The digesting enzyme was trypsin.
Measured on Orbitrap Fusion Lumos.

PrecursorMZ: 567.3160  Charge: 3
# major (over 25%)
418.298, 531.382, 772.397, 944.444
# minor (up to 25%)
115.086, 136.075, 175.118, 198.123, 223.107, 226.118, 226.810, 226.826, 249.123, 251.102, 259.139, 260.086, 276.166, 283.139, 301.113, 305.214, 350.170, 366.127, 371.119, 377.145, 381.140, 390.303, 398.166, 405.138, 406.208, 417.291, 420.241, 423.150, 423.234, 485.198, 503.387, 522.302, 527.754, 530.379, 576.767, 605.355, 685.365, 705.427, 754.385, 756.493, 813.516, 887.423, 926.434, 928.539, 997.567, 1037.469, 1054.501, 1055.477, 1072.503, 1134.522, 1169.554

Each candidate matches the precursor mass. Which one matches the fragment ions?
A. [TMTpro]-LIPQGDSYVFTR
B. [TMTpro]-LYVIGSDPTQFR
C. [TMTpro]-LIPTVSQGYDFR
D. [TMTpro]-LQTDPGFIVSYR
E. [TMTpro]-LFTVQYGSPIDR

A, which is [TMTpro]-LIPQGDSYVFTR. Series b and y, matched ions: 15 for A, 2 for B, 5 for C, 2 for D and 2 for E.

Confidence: almost certain
What each peak is:
175.118  y1
276.166  y2
423.234  y3
522.302  y4
685.365  y5
772.397  y6
887.423  y7
944.444  y8
1072.503  y9
1169.554  y10
418.298  b1
531.382  b2
756.493  b4
813.516  b5
928.539  b6
259.139  y2-NH3
406.208  y3-NH3
754.385  y6-H2O
926.434  y8-H2O
1054.501  y9-H2O
1055.477  y9-NH3
527.754  y9-H2O(2+)
576.767  y10-NH3(2+)
997.567  b7-H2O
390.303  a1
503.387  a2
198.123  internal-PQ-CO
223.107  internal-SY-CO
226.118  internal-PQ
249.123  internal-FT
251.102  internal-SY
260.086  internal-GDS
283.139  internal-PQG
301.113  internal-QGD
350.170  internal-SYV
366.127  internal-DSY
398.166  internal-PQGD
423.150  internal-GDSY
485.198  internal-PQGDS
136.075  immonium Y
305.214  tag ion